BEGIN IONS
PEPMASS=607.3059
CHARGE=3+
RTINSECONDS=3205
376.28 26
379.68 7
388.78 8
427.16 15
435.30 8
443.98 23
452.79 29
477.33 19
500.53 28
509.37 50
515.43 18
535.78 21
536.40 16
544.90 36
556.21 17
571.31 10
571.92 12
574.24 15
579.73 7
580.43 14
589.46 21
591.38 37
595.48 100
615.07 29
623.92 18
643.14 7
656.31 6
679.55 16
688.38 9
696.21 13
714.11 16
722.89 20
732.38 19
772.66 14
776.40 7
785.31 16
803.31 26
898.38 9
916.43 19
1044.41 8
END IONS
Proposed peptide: EEWESAALQNANTK(+229.16)
Conf.: high, 99%
Molecular formula: C75[13C]4H123N20[15N]O28; Theoretical neutral mass: 1818.8951 Da; Mass error: +0.4 ppm; Stretches of unproven order: E1-W3
Fragment assignments:
376.28,y1
379.68,y5-H2O²⁺
388.78,y5²⁺
427.16,b3-H2O
452.79,y6²⁺
477.33,y2
509.37,y7²⁺
544.90,y8²⁺
556.21,b4-H2O
574.24,b4
579.73,b10²⁺
580.43,y9²⁺
591.38,y3
623.92,y10²⁺
643.14,b5-H2O
679.55,y11-H2O²⁺
688.38,y11²⁺
722.89,b13²⁺
732.38,b6
776.40,y5
785.31,b7-H2O
803.31,b7
898.38,b8-H2O
916.43,b8
1044.41,b9

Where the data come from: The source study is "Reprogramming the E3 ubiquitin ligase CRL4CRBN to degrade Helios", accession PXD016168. Sample species: Homo sapiens. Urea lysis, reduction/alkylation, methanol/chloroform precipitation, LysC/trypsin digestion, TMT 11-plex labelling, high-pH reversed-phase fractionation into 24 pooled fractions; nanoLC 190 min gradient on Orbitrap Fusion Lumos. The sample: run type: fraction series; strain: Jurkat; material: cells; health: T-cell acute lymphoblastic leukemia cell line; time: 4 hours; tmt channels: vehicle (DMSO) x3, ALV1 1 µM, ALV2 1 µM; fraction: 6. Proteolytic enzyme: trypsin. For these measurements the instrument was Orbitrap Fusion Lumos and fragmentation was done by CID. Fragment tolerance: 0.5 m/z.